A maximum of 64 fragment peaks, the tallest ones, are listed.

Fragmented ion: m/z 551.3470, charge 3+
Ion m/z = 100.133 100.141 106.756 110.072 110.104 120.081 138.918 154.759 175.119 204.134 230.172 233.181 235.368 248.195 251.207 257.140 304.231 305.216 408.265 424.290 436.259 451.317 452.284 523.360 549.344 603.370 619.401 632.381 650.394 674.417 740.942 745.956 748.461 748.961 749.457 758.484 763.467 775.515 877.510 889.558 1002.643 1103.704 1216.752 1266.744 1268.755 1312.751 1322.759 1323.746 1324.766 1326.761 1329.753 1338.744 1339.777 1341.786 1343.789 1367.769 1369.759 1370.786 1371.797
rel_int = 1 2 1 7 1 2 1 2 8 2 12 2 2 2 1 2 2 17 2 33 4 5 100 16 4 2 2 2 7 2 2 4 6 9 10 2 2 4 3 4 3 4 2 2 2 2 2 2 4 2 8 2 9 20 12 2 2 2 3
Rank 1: [+304.2071]-MLTINPAK[+304.2071]R
Conf.: very likely
Mods: a TMTpro tag on the N-terminus and a TMTpro tag on K8
Calculated monoisotopic mass: 1651.0100 Da
Intensity explained: 18%
Bonds covered: 6 of 8
Stretches of unproven order: P6-K8
Matched peaks:
175.12 → y1
305.22 → tag ion
408.27 → a1
436.26 → b1
549.34 → b2
632.38 → b3-18
650.39 → b3
758.48 → y4-17
763.47 → b4
775.52 → y4
877.51 → b5
889.56 → y5
1002.64 → y6
1103.70 → y7
1216.75 → y8

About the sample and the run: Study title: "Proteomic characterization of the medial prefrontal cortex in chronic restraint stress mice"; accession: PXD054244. Species of origin: Mus musculus. Recorded for this sample: material: medial prefrontal cortex. Digestion of the proteins employed trypsin. MS used: Orbitrap Fusion Lumos.